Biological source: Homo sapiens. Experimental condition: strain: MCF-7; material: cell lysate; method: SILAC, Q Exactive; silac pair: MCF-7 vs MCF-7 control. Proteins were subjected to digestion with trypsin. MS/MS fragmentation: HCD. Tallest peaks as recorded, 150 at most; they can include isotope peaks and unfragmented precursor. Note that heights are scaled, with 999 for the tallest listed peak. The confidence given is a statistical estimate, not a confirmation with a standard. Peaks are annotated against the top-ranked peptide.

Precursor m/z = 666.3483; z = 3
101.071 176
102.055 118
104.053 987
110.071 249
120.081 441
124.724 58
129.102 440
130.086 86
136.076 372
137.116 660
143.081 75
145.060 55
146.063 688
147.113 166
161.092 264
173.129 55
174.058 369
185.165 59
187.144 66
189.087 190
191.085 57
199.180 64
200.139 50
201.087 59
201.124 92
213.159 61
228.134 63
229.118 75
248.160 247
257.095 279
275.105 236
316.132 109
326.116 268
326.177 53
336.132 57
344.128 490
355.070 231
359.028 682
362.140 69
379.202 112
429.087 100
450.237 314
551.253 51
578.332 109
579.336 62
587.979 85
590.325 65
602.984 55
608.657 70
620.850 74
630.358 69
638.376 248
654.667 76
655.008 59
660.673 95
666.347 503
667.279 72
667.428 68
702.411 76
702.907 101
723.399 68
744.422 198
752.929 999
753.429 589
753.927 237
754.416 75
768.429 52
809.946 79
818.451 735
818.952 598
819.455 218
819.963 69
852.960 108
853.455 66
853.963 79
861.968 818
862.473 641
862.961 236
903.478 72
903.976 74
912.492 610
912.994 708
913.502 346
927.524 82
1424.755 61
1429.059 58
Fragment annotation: y1+ at 147.11, y2+ at 248.16, y3+ at 379.20, y4+ at 450.24, y5+ at 578.33, y11++ at 638.38, y12++ at 702.41, y13++ at 752.93, y14++ at 818.45, y15++ at 861.97, y16++ at 912.49, y16+++ at 608.66, b1+ at 174.06, b2+ at 275.11, b3+ at 362.14, y1-H2O+ at 129.10, y1-NH3+ at 130.09, y13-NH3++ at 744.42, y14-NH3++ at 809.95, y15-H2O++ at 852.96, y16-H2O++ at 903.48, b2-H2O+ at 257.10, b3-H2O+ at 344.13, a1+ at 146.06, parent-NH3+++ at 660.67, parent+++ at 666.35, int TS-CO at 161.09, int SL-CO at 173.13, int VI-CO at 185.17, int TS at 189.09, int KA at 200.14, int SL at 201.12, int VI at 213.16, int EV at 229.12, imm(Q) at 101.07, imm(E) at 102.06, imm(M) at 104.05, y5+ isotope at 579.34, y12++ isotope at 702.91, y13++ isotope at 753.43, y13++ 2nd isotope at 753.93, y14++ isotope at 818.95, y14++ 2nd isotope at 819.46, y14++ 3rd isotope at 819.96, y15-H2O++ isotope at 853.46, y15-H2O++ 2nd isotope at 853.96, y15++ isotope at 862.47, y16-H2O++ isotope at 903.98, y16++ isotope at 912.99, y16++ 2nd isotope at 913.50
First choice: [+42.0106]-MTSMTQSLREVIKAMTK, 99%
Modified residues: acetylation on the N-terminus | Elemental formula: C83H149N23O27S3 | Intensity explained: 74% | Bonds covered: 11 of 16 | Source protein: Acyl-coenzyme A thioesterase 13 (ACOT13, Q9NPJ3) | Organism: Homo sapiens | Measured neutral mass: 1996.023 Da | Order taken from the database: S7-I12